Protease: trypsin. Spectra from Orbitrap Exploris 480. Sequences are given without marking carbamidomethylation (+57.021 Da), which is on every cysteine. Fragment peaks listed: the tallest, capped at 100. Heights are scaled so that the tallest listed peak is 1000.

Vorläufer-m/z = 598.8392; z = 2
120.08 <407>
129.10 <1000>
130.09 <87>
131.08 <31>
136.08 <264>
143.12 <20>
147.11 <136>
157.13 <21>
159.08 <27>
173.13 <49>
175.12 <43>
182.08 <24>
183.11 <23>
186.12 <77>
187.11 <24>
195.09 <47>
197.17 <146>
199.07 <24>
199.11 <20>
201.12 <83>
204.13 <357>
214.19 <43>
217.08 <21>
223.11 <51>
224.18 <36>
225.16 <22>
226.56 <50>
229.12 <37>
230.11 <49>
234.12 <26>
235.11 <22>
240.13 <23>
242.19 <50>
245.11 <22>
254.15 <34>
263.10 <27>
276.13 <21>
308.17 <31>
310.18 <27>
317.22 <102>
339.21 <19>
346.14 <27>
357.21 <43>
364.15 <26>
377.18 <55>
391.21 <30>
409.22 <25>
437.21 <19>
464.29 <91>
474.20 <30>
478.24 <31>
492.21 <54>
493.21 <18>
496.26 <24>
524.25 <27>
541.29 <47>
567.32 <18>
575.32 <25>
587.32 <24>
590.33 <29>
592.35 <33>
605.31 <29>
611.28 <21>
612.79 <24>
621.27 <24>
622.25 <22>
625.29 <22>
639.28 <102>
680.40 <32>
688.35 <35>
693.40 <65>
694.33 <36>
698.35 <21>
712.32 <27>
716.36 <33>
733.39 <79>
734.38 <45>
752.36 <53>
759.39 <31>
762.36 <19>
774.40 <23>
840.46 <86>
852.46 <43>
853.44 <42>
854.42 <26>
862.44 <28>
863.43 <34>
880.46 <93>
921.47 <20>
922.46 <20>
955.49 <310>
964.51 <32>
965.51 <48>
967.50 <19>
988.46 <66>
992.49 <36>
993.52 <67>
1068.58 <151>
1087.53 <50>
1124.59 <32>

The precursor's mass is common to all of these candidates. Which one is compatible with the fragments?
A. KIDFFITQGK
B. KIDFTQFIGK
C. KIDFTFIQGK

Result: B, KIDFTQFIGK.

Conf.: 0.99
Assignments: 120.08 immonium F, 129.10 y(1)-H2O, 130.09 y(1)-NH3, 147.11 y(1), 186.12 y(2)-H2O, 187.11 y(2)-NH3, 201.12 int(ID-CO), 204.13 y(2), 214.19 a(2), 224.18 b(2)-H2O, 225.16 b(2)-NH3, 229.12 int(ID), 230.11 int(TQ), 235.11 int(DF-CO), 242.19 b(2), 263.10 int(DF), 276.13 int(QF), 317.22 y(3), 339.21 b(3)-H2O, 357.21 b(3), 364.15 int(DFT), 377.18 int(FTQ), 464.29 y(4), 492.21 int(DFTQ), 524.25 int(FTQF), 575.32 y(5)-NH3, 587.32 b(5)-H2O, 590.33 precursor-NH3++, 592.35 y(5), 693.40 y(6), 716.36 b(6)-NH3, 733.39 b(6), 840.46 y(7), 852.46 a(7), 862.44 b(7)-H2O, 863.43 b(7)-NH3, 880.46 b(7), 955.49 y(8), 1068.58 y(9)